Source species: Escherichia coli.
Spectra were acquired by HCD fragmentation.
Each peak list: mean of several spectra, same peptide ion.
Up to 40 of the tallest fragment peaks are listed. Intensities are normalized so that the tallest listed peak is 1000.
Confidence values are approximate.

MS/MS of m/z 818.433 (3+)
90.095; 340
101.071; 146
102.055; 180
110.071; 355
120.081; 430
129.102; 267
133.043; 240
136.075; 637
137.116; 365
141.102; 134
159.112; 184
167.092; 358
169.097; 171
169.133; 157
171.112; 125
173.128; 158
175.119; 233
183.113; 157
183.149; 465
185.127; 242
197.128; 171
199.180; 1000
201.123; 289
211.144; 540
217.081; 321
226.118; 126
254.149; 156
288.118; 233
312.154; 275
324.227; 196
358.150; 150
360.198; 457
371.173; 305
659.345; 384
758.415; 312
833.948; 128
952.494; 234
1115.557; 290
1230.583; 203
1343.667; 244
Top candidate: LLLS[+57.0215]EACPLILDYH[+57.0215]VALDNAR 0.90
Theoretical neutral mass: 2452.2784 Da; Order not shown by the fragments: L1-C7, P8-I10, A16-D18, N19-A20
Assigned peaks: a2 at 199.180, imm Y at 136.075, y3 at 360.198, y6 at 659.345, imm H at 110.071, y7 at 758.415, y9 at 1115.557, y11 at 1343.667, y8 at 952.494, y1 at 175.119, y10 at 1230.583, internal-PLI at 324.227, imm E at 102.055, y14++ at 833.948